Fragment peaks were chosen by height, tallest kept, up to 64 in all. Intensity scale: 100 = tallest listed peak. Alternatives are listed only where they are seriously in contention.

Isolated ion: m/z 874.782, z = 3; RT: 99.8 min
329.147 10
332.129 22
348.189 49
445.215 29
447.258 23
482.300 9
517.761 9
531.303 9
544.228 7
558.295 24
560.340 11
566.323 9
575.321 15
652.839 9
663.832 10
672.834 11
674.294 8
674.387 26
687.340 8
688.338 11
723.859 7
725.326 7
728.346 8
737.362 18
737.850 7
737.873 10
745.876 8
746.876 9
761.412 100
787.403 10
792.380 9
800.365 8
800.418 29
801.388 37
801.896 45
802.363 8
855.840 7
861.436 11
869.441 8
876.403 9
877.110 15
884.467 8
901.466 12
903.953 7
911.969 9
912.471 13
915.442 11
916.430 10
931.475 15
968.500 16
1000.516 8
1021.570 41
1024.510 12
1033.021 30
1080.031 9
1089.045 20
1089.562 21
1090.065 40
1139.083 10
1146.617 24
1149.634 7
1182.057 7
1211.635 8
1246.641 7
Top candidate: unidentified

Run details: The sample originates from Adineta vaga. Sample details: material: whole animal soluble protein extract. Digested with trypsin. MS instrument: timsTOF Pro.